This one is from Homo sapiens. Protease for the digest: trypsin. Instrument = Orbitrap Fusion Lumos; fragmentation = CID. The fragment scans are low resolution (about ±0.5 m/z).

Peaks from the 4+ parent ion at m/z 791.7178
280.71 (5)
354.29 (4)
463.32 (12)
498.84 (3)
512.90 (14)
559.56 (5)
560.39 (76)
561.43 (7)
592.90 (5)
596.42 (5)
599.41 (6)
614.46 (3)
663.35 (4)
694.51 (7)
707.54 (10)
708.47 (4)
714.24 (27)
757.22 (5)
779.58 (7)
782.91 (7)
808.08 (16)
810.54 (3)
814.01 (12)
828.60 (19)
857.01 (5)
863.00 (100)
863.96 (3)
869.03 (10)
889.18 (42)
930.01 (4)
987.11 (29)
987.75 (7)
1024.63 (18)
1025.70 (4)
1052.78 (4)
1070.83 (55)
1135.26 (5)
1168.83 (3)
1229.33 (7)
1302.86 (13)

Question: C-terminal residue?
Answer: Lysine, symbol K.

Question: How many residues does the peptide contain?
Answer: Its length is 24 residues.

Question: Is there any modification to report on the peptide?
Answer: Yes. The peptide carries the following: a TMT 6/10/11-plex tag on the N-terminus, a TMT 6/10/11-plex tag on K13 and a TMT 6/10/11-plex tag on K24.

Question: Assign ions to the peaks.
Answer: 463.32 y2 | 560.39 y3 | 280.71 y3++ | 707.54 y4 | 354.29 y4++ | 596.42 y9++ | 694.51 y11++ | 930.01 y13++ | 1070.83 y16++ | 714.24 y16+++ | 1168.83 y18++ | 779.58 y18+++ | 599.41 b4 | 828.60 b6 | 1024.63 b8 | 889.18 b13++ | 987.11 b15++ | 1135.26 b18++ | 1229.33 b20++ | 1302.86 b21++ | 810.54 b6-H2O | 561.43 y3 isotope | 708.47 y4 isotope | 1025.70 b8 isotope

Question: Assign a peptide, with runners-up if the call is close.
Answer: (tmt)-AQAVTQPVPLANK(tmt)PVPAQSTFPSK(tmt) (confidence 99%)

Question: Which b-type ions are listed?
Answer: b4, b6, b8, b13, b15, b18, b20 and b21.

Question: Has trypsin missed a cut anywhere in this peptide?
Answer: No site was missed.

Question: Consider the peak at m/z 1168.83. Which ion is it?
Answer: Peak m/z 1168.83 -> y18++: the last 18 residues (PVPLANKPVPAQSTFPSK), charge 2+.

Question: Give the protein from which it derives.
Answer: YLP motif-containing protein 1 (YLPM1, P49750), residues 938 to 961.